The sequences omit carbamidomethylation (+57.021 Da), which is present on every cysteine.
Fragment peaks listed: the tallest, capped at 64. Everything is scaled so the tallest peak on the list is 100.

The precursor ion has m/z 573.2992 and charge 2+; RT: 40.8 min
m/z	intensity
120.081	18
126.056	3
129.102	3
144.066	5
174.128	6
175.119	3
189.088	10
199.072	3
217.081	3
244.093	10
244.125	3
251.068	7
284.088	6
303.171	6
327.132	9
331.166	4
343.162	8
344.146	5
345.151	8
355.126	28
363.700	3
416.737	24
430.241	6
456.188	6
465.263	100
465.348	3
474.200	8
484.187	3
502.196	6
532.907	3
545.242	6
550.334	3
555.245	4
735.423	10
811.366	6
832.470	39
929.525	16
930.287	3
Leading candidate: DTPPGQYLVR
How sure: high
Lower-ranked matches: none found
Theoretical neutral mass: 1144.5877 Da; Precursor error: -3.3 ppm; Order not fixed by the main ion series: D1-T2, G5-Q6, Y7-V9
Interpreted peaks: 175.119 = y1, 189.088 = a2, 199.072 = b2-H2O, 217.081 = b2, 416.737 = y7^2, 465.263 = y8^2, 550.334 = y4, 735.423 = y6, 832.470 = y7, 929.525 = y8

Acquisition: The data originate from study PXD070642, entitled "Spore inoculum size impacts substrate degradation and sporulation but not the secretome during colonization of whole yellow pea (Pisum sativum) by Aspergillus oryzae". The study's record names Lathyrus oleraceus and Aspergillus oryzae RIB40. Sample details: material: aqueous extract of colonized pea; time: 7 days; medium: whole yellow pea (solid-state fermentation). Protein cleavage by trypsin. Spectrometer: Orbitrap Exploris 480.